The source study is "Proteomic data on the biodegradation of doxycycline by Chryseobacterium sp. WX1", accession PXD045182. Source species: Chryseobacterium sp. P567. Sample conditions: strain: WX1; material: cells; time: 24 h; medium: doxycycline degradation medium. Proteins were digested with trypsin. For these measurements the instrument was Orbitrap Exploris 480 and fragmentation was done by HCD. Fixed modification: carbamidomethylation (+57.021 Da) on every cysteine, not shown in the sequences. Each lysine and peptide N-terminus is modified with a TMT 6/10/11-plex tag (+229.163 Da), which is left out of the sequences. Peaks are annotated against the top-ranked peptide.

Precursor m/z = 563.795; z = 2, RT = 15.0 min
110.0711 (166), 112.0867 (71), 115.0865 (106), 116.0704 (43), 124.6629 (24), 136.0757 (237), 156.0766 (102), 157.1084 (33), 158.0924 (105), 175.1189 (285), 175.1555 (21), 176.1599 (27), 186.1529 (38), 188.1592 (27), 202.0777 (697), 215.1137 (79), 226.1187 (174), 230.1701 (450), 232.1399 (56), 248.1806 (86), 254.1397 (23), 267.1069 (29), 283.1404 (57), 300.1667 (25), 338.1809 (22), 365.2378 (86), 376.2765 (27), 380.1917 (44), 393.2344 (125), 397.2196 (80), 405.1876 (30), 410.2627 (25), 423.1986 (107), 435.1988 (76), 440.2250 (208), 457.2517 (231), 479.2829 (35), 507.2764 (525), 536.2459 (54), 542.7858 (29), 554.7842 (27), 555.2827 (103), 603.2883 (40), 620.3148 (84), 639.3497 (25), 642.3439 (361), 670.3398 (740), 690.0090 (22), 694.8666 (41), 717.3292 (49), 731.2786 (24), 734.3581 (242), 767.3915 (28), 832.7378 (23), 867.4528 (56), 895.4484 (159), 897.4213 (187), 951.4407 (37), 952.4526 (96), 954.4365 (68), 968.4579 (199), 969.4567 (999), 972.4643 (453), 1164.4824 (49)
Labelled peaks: 175.1189 (y1 +R), 232.1399 (y2 +G), 457.2517 (y4 +PQ), 620.3148 (y5 +Y), 734.3581 (y6 +N), 393.2344 (b1 +Y), 507.2764 (b2 +N), 670.3398 (b3 +Y), 767.3915 (b4 +P), 895.4484 (b5 +Q), 157.1084 (y1-18), 158.0924 (y1-17), 215.1137 (y2-17), 440.2250 (y4-17), 603.2883 (y5-17), 717.3292 (y6-17), 365.2378 (a1), 479.2829 (a2), 642.3439 (a3), 867.4528 (a5), 555.2827 (precursor-17^2), 226.1187 (internal PQ), 283.1404 (internal PQG), 112.0867 (immonium R-17), 136.0757 (immonium Y), 230.1701 (cleaved tag)
Matches:
  YNYPQGR, secure, 99%
PTMs: only the fixed ones | Calculated mass: 1125.5770 Da | Share of listed intensity explained: 53% | Cleavages seen: 6 of 6 | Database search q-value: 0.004 | Termini: one end was not made by the enzyme